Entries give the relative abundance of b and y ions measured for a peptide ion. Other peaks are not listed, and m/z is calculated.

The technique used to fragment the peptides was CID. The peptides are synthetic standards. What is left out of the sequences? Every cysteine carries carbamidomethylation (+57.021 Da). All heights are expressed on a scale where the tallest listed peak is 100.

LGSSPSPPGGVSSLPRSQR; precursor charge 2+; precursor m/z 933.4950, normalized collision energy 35
  mz 303.178 intensity 3 = y2
  mz 345.177 intensity 1 = b4
  mz 390.210 intensity 9 = y3
  mz 442.230 intensity 1 = b5
  mz 515.294 intensity 2 = y9²⁺
  mz 529.262 intensity 8 = b6
  mz 546.311 intensity 4 = y4
  mz 572.315 intensity 5 = y11²⁺
  mz 620.841 intensity 5 = y12²⁺
  mz 626.314 intensity 41 = b7
  mz 643.363 intensity 19 = y5
  mz 669.368 intensity 100 = y13²⁺
  mz 712.884 intensity 6 = y14²⁺
  mz 723.367 intensity 5 = b8
  mz 756.448 intensity 11 = y6
  mz 761.410 intensity 74 = y15²⁺
  mz 780.389 intensity 4 = b9
  mz 782.410 intensity 2 = b17²⁺
  mz 804.926 intensity 18 = y16²⁺
  mz 837.410 intensity 9 = b10
  mz 843.480 intensity 7 = y7
  mz 846.439 intensity 7 = b18²⁺
  mz 876.953 intensity 7 = y18²⁺
  mz 930.512 intensity 1 = y8
  mz 936.479 intensity 1 = b11
  mz 1023.511 intensity 2 = b12
  mz 1029.580 intensity 2 = y9
  mz 1086.601 intensity 4 = y10
  mz 1143.623 intensity 4 = y11
  mz 1223.627 intensity 51 = b14
  mz 1240.676 intensity 6 = y12
  mz 1320.679 intensity 62 = b15
  mz 1337.728 intensity 11 = y13
  mz 1424.760 intensity 3 = y14
  mz 1476.781 intensity 14 = b16
  mz 1521.813 intensity 1 = y15
  mz 1563.812 intensity 5 = b17
  mz 1691.871 intensity 23 = b18

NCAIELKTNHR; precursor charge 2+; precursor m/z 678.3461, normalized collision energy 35
  mz 275.081 intensity 32 = b2
  mz 312.178 intensity 8 = y2
  mz 328.185 intensity 4 = y5²⁺
  mz 346.118 intensity 50 = b3
  mz 415.215 intensity 1 = b7²⁺
  mz 426.221 intensity 14 = y3
  mz 449.249 intensity 3 = y7²⁺
  mz 459.202 intensity 16 = b4
  mz 522.761 intensity 8 = b9²⁺
  mz 527.268 intensity 73 = y4
  mz 541.309 intensity 27 = y9²⁺
  mz 588.245 intensity 25 = b5
  mz 591.290 intensity 9 = b10²⁺
  mz 621.325 intensity 46 = y10²⁺
  mz 655.363 intensity 100 = y5
  mz 701.329 intensity 15 = b6
  mz 768.448 intensity 58 = y6
  mz 829.424 intensity 6 = b7
  mz 897.490 intensity 86 = y7
  mz 930.471 intensity 10 = b8
  mz 1010.574 intensity 42 = y8
  mz 1044.514 intensity 7 = b9
  mz 1081.611 intensity 25 = y9
  mz 1181.573 intensity 29 = b10
  mz 1241.642 intensity 1 = y10

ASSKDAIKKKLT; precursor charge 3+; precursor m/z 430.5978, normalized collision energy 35
  mz 159.076 intensity 6 = b2
  mz 181.126 intensity 1 = y3²⁺
  mz 233.150 intensity 4 = y2
  mz 245.119 intensity 1 = b5²⁺
  mz 245.173 intensity 1 = y4²⁺
  mz 246.108 intensity 1 = b3
  mz 280.637 intensity 1 = b6²⁺
  mz 309.221 intensity 10 = y5²⁺
  mz 337.179 intensity 1 = b7²⁺
  mz 361.245 intensity 5 = y3
  mz 365.763 intensity 4 = y6²⁺
  mz 374.203 intensity 4 = b4
  mz 401.227 intensity 100 = b8²⁺
  mz 401.281 intensity 100 = y7²⁺
  mz 458.795 intensity 7 = y8²⁺
  mz 465.274 intensity 4 = b9²⁺
  mz 489.230 intensity 54 = b5
  mz 489.340 intensity 54 = y4
  mz 522.842 intensity 14 = y9²⁺
  mz 529.322 intensity 15 = b10²⁺
  mz 560.267 intensity 6 = b6
  mz 566.358 intensity 75 = y10²⁺
  mz 585.864 intensity 36 = b11²⁺
  mz 609.874 intensity 44 = y11²⁺
  mz 617.434 intensity 12 = y5
  mz 673.352 intensity 8 = b7
  mz 730.519 intensity 2 = y6
  mz 801.446 intensity 2 = b8
  mz 801.556 intensity 2 = y7
  mz 916.583 intensity 2 = y8
  mz 929.541 intensity 1 = b9

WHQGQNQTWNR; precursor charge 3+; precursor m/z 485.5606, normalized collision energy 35
  mz 145.085 intensity 1 = y2²⁺
  mz 175.119 intensity 1 = y1
  mz 238.124 intensity 1 = y3²⁺
  mz 255.116 intensity 1 = b4²⁺
  mz 288.648 intensity 1 = y4²⁺
  mz 289.162 intensity 4 = y2
  mz 319.146 intensity 1 = b5²⁺
  mz 324.146 intensity 4 = b2
  mz 352.677 intensity 1 = y5²⁺
  mz 376.167 intensity 3 = b6²⁺
  mz 409.699 intensity 3 = y6²⁺
  mz 440.196 intensity 16 = b7²⁺
  mz 452.204 intensity 2 = b3
  mz 473.728 intensity 100 = y7²⁺
  mz 475.241 intensity 18 = y3
  mz 490.720 intensity 1 = b8²⁺
  mz 502.239 intensity 1 = y8²⁺
  mz 509.226 intensity 1 = b4
  mz 566.268 intensity 3 = y9²⁺
  mz 576.289 intensity 19 = y4
  mz 583.760 intensity 1 = b9²⁺
  mz 634.798 intensity 1 = y10²⁺
  mz 637.284 intensity 4 = b5
  mz 640.781 intensity 1 = b10²⁺
  mz 704.347 intensity 2 = y5
  mz 751.327 intensity 2 = b6
  mz 818.390 intensity 1 = y6
  mz 879.386 intensity 1 = b7
  mz 946.449 intensity 1 = y7
  mz 980.433 intensity 1 = b8

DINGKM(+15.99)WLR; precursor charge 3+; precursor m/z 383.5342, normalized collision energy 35
  mz 175.119 intensity 13 = y1
  mz 229.118 intensity 17 = b2
  mz 264.642 intensity 2 = b5²⁺
  mz 288.203 intensity 6 = y2
  mz 311.163 intensity 5 = y4²⁺
  mz 338.160 intensity 8 = b6²⁺
  mz 343.161 intensity 4 = b3
  mz 375.210 intensity 21 = y5²⁺
  mz 400.183 intensity 2 = b4
  mz 403.721 intensity 18 = y6²⁺
  mz 431.200 intensity 3 = b7²⁺
  mz 460.742 intensity 100 = y7²⁺
  mz 474.282 intensity 12 = y3
  mz 517.284 intensity 13 = y8²⁺
  mz 528.278 intensity 2 = b5
  mz 621.318 intensity 1 = y4
  mz 675.313 intensity 1 = b6

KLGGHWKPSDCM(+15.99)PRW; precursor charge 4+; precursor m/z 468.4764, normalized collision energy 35
  mz 165.101 intensity 1 = b5³⁺
  mz 181.103 intensity 1 = y2²⁺
  mz 205.097 intensity 7 = y1
  mz 227.127 intensity 1 = b6³⁺
  mz 229.629 intensity 1 = y3²⁺
  mz 242.186 intensity 1 = b2
  mz 247.148 intensity 1 = b5²⁺
  mz 269.826 intensity 1 = b7³⁺
  mz 299.208 intensity 1 = b3
  mz 302.177 intensity 1 = b8³⁺
  mz 303.147 intensity 1 = y4²⁺
  mz 331.187 intensity 1 = b9³⁺
  mz 340.187 intensity 1 = b6²⁺
  mz 356.229 intensity 1 = b4
  mz 361.198 intensity 1 = y2
  mz 369.530 intensity 1 = b10³⁺
  mz 383.162 intensity 1 = y5²⁺
  mz 398.179 intensity 1 = y9³⁺
  mz 404.235 intensity 1 = b7²⁺
  mz 422.873 intensity 1 = b11³⁺
  mz 452.761 intensity 9 = b8²⁺
  mz 458.251 intensity 12 = y3
  mz 471.885 intensity 1 = b12³⁺
  mz 484.192 intensity 1 = y7²⁺
  mz 493.288 intensity 1 = b5
  mz 496.277 intensity 1 = b9²⁺
  mz 504.236 intensity 1 = b13³⁺
  mz 505.892 intensity 1 = y11³⁺
  mz 532.718 intensity 1 = y8²⁺
  mz 543.906 intensity 1 = y13³⁺
  mz 553.791 intensity 1 = b10²⁺
  mz 556.270 intensity 100 = b14³⁺
  mz 581.601 intensity 3 = y14³⁺
  mz 596.766 intensity 1 = y9²⁺
  mz 605.286 intensity 1 = y4
  mz 633.806 intensity 1 = b11²⁺
  mz 679.367 intensity 1 = b6
  mz 689.805 intensity 1 = y10²⁺
  mz 707.324 intensity 1 = b12²⁺
  mz 765.317 intensity 1 = y5
  mz 786.845 intensity 1 = y12²⁺
  mz 807.462 intensity 1 = b7
  mz 880.344 intensity 1 = y6
  mz 904.515 intensity 1 = b8
  mz 1064.429 intensity 1 = y8

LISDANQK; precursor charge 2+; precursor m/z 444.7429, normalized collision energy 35
  mz 147.113 intensity 1 = y1
  mz 227.175 intensity 26 = b2
  mz 275.171 intensity 1 = y2
  mz 288.143 intensity 1 = y5²⁺
  mz 314.207 intensity 4 = b3
  mz 388.201 intensity 4 = y7²⁺
  mz 389.214 intensity 1 = y3
  mz 429.234 intensity 12 = b4
  mz 460.251 intensity 8 = y4
  mz 500.271 intensity 1 = b5
  mz 575.278 intensity 5 = y5
  mz 614.314 intensity 1 = b6
  mz 662.310 intensity 100 = y6
  mz 742.373 intensity 1 = b7
  mz 775.394 intensity 2 = y7

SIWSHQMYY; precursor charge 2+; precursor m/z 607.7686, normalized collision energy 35
  mz 182.081 intensity 23 = y1
  mz 201.123 intensity 8 = b2
  mz 306.150 intensity 1 = b5²⁺
  mz 345.145 intensity 52 = y2
  mz 370.180 intensity 1 = b6²⁺
  mz 371.155 intensity 1 = y5²⁺
  mz 387.203 intensity 2 = b3
  mz 414.671 intensity 8 = y6²⁺
  mz 435.700 intensity 5 = b7²⁺
  mz 474.235 intensity 2 = b4
  mz 476.185 intensity 8 = y3
  mz 507.711 intensity 82 = y7²⁺
  mz 517.232 intensity 71 = b8²⁺
  mz 564.253 intensity 19 = y8²⁺
  mz 611.294 intensity 1 = b5
  mz 739.352 intensity 6 = b6
  mz 741.302 intensity 3 = y5
  mz 828.334 intensity 11 = y6
  mz 870.393 intensity 82 = b7
  mz 1014.414 intensity 30 = y7
  mz 1033.456 intensity 100 = b8
  mz 1127.498 intensity 1 = y8

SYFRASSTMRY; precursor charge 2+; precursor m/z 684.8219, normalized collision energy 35
  mz 251.103 intensity 3 = b2
  mz 313.158 intensity 5 = b5²⁺
  mz 329.155 intensity 6 = y5²⁺
  mz 338.182 intensity 1 = y2
  mz 398.171 intensity 8 = b3
  mz 400.190 intensity 3 = b7²⁺
  mz 408.189 intensity 2 = y7²⁺
  mz 450.714 intensity 11 = b8²⁺
  mz 469.223 intensity 20 = y3
  mz 486.240 intensity 11 = y8²⁺
  mz 516.234 intensity 3 = b9²⁺
  mz 554.272 intensity 7 = b4
  mz 559.774 intensity 4 = y9²⁺
  mz 570.270 intensity 8 = y4
  mz 594.285 intensity 100 = b10²⁺
  mz 625.309 intensity 8 = b5
  mz 641.306 intensity 5 = y10²⁺
  mz 657.302 intensity 44 = y5
  mz 712.341 intensity 4 = b6
  mz 744.334 intensity 9 = y6
  mz 799.373 intensity 2 = b7
  mz 815.372 intensity 22 = y7
  mz 900.421 intensity 25 = b8
  mz 971.473 intensity 1 = y8
  mz 1031.462 intensity 7 = b9
  mz 1118.541 intensity 1 = y9
  mz 1187.563 intensity 4 = b10

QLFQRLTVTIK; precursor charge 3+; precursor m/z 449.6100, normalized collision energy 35
  mz 147.113 intensity 5 = y1
  mz 181.126 intensity 1 = y3²⁺
  mz 230.660 intensity 4 = y4²⁺
  mz 242.150 intensity 9 = b2
  mz 260.197 intensity 3 = y2
  mz 281.184 intensity 7 = y5²⁺
  mz 337.193 intensity 4 = b5²⁺
  mz 361.245 intensity 13 = y3
  mz 389.218 intensity 12 = b3
  mz 393.735 intensity 8 = b6²⁺
  mz 415.777 intensity 91 = y7²⁺
  mz 460.313 intensity 41 = y4
  mz 479.806 intensity 81 = y8²⁺
  mz 493.793 intensity 2 = b8²⁺
  mz 517.277 intensity 4 = b4
  mz 544.317 intensity 15 = b9²⁺
  mz 553.340 intensity 100 = y9²⁺
  mz 561.361 intensity 37 = y5
  mz 600.859 intensity 5 = b10²⁺
  mz 609.882 intensity 10 = y10²⁺
  mz 673.378 intensity 4 = b5
  mz 674.445 intensity 8 = y6
  mz 786.462 intensity 1 = b6
  mz 887.510 intensity 1 = b7

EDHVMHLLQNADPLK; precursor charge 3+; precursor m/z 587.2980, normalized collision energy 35
  mz 179.128 intensity 1 = y3²⁺
  mz 241.106 intensity 1 = b4²⁺
  mz 245.077 intensity 1 = b2
  mz 260.197 intensity 7 = y2
  mz 272.160 intensity 1 = y5²⁺
  mz 329.182 intensity 1 = y6²⁺
  mz 357.250 intensity 100 = y3
  mz 375.155 intensity 6 = b6²⁺
  mz 382.136 intensity 6 = b3
  mz 393.211 intensity 4 = y7²⁺
  mz 431.697 intensity 13 = b7²⁺
  mz 449.753 intensity 6 = y8²⁺
  mz 472.277 intensity 10 = y4
  mz 481.204 intensity 8 = b4
  mz 488.239 intensity 17 = b8²⁺
  mz 506.295 intensity 50 = y9²⁺
  mz 543.314 intensity 37 = y5
  mz 552.269 intensity 14 = b9²⁺
  mz 574.825 intensity 13 = y10²⁺
  mz 609.290 intensity 7 = b10²⁺
  mz 612.245 intensity 5 = b5
  mz 640.345 intensity 24 = y11²⁺
  mz 644.809 intensity 11 = b11²⁺
  mz 657.357 intensity 28 = y6
  mz 689.879 intensity 13 = y12²⁺
  mz 702.322 intensity 45 = b12²⁺
  mz 749.304 intensity 16 = b6
  mz 750.849 intensity 12 = b13²⁺
  mz 758.409 intensity 12 = y13²⁺
  mz 785.415 intensity 33 = y7
  mz 807.391 intensity 14 = b14²⁺
  mz 815.922 intensity 7 = y14²⁺
  mz 862.388 intensity 6 = b7
  mz 898.499 intensity 17 = y8
  mz 975.472 intensity 6 = b8
  mz 1011.583 intensity 4 = y9
  mz 1103.530 intensity 2 = b9
  mz 1148.642 intensity 1 = y10
  mz 1279.683 intensity 1 = y11
  mz 1403.637 intensity 1 = b12

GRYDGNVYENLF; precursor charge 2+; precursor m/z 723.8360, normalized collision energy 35
  mz 214.130 intensity 1 = b2
  mz 279.170 intensity 3 = y2
  mz 332.146 intensity 1 = b6²⁺
  mz 377.193 intensity 1 = b3
  mz 381.680 intensity 1 = b7²⁺
  mz 393.213 intensity 2 = y3
  mz 463.212 intensity 1 = b8²⁺
  mz 492.220 intensity 4 = b4
  mz 522.256 intensity 2 = y4
  mz 527.733 intensity 1 = b9²⁺
  mz 549.242 intensity 1 = b5
  mz 584.755 intensity 10 = b10²⁺
  mz 641.297 intensity 100 = b11²⁺
  mz 663.284 intensity 3 = b6
  mz 685.319 intensity 9 = y5
  mz 695.325 intensity 1 = y11²⁺
  mz 762.353 intensity 20 = b7
  mz 784.388 intensity 1 = y6
  mz 898.430 intensity 1 = y7
  mz 925.416 intensity 10 = b8
  mz 955.452 intensity 1 = y8
  mz 1054.459 intensity 8 = b9
  mz 1070.479 intensity 1 = y9
  mz 1168.502 intensity 7 = b10
  mz 1233.542 intensity 1 = y10
  mz 1281.586 intensity 1 = b11

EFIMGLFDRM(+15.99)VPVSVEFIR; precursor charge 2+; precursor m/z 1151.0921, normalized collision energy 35
  mz 390.202 intensity 6 = b3
  mz 435.271 intensity 45 = y3
  mz 521.243 intensity 2 = b4
  mz 523.306 intensity 2 = y9²⁺
  mz 555.276 intensity 1 = b9²⁺
  mz 564.314 intensity 12 = y4
  mz 578.264 intensity 5 = b5
  mz 596.823 intensity 1 = y10²⁺
  mz 663.382 intensity 13 = y5
  mz 678.328 intensity 3 = b11²⁺
  mz 691.348 intensity 12 = b6
  mz 726.854 intensity 1 = b12²⁺
  mz 732.387 intensity 7 = y12²⁺
  mz 750.414 intensity 23 = y6
  mz 776.389 intensity 2 = b13²⁺
  mz 819.905 intensity 3 = b14²⁺
  mz 838.417 intensity 5 = b7
  mz 849.483 intensity 4 = y7
  mz 862.464 intensity 3 = y14²⁺
  mz 869.439 intensity 2 = b15²⁺
  mz 890.974 intensity 7 = y15²⁺
  mz 933.960 intensity 3 = b16²⁺
  mz 946.536 intensity 100 = y8
  mz 953.444 intensity 20 = b8
  mz 956.495 intensity 4 = y16²⁺
  mz 1045.604 intensity 36 = y9
  mz 1086.571 intensity 9 = y18²⁺
  mz 1192.639 intensity 17 = y10
  mz 1256.580 intensity 5 = b10
  mz 1348.741 intensity 21 = y11
  mz 1355.649 intensity 24 = b11
  mz 1452.701 intensity 1 = b12
  mz 1463.767 intensity 2 = y12
  mz 1551.770 intensity 8 = b13
  mz 1610.836 intensity 1 = y13
  mz 1638.802 intensity 3 = b14
  mz 1723.920 intensity 1 = y14
  mz 1737.870 intensity 5 = b15
  mz 1780.941 intensity 1 = y15
  mz 1866.913 intensity 15 = b16

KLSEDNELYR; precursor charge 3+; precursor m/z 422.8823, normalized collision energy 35
  mz 169.595 intensity 1 = y2²⁺
  mz 175.119 intensity 8 = y1
  mz 226.137 intensity 11 = y3²⁺
  mz 229.634 intensity 1 = b4²⁺
  mz 242.186 intensity 7 = b2
  mz 287.148 intensity 1 = b5²⁺
  mz 290.658 intensity 3 = y4²⁺
  mz 329.218 intensity 4 = b3
  mz 338.182 intensity 100 = y2
  mz 344.169 intensity 12 = b6²⁺
  mz 347.680 intensity 6 = y5²⁺
  mz 405.193 intensity 13 = y6²⁺
  mz 408.690 intensity 64 = b7²⁺
  mz 451.266 intensity 90 = y3
  mz 458.261 intensity 7 = b4
  mz 465.232 intensity 28 = b8²⁺
  mz 469.714 intensity 1 = y7²⁺
  mz 513.230 intensity 3 = y8²⁺
  mz 546.764 intensity 2 = b9²⁺
  mz 569.772 intensity 2 = y9²⁺
  mz 573.288 intensity 9 = b5
  mz 580.309 intensity 11 = y4
  mz 687.331 intensity 10 = b6
  mz 694.352 intensity 1 = y5
  mz 809.379 intensity 1 = y6
  mz 816.373 intensity 14 = b7
  mz 929.457 intensity 1 = b8